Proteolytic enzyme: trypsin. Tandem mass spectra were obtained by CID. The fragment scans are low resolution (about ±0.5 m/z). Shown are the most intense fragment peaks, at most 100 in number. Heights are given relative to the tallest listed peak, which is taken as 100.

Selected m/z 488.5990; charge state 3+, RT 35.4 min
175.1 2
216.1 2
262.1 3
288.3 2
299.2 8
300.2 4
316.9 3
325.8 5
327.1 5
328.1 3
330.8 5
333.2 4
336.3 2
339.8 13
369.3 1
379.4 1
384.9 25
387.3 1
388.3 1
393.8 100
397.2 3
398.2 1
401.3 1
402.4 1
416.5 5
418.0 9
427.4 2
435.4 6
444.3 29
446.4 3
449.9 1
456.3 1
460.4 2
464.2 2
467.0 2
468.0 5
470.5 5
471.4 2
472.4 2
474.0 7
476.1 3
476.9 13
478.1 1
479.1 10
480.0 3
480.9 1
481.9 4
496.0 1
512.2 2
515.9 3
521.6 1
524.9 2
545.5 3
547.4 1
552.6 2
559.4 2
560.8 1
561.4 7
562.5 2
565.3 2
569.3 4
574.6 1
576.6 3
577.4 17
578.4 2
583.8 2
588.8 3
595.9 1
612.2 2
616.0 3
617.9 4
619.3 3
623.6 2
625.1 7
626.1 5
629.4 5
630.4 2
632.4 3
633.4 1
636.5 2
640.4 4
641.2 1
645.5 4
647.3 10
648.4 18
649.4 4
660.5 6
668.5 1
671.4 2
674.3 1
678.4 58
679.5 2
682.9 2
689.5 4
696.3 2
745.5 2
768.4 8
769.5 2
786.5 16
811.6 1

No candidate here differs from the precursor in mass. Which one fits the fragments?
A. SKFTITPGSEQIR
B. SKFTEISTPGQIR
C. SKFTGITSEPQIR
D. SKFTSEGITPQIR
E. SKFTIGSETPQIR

Result: A, SKFTITPGSEQIR. Matches among the b and y ions: 21 for A, 14 for B, 12 for C, 11 for D and 12 for E.

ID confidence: very high
Peak annotations:
- 545.5: y4
- 632.4: y5
- 689.5: y6
- 786.5: y7
- 393.8: y7^2
- 444.3: y8^2
- 216.1: b2
- 577.4: b5
- 678.4: b6
- 339.8: b6^2
- 768.4: y7-18
- 384.9: y7-18^2
- 578.4: b5 iso1
- 633.4: y5 iso1
- 679.5: b6 iso1
- 769.5: y7-18 iso1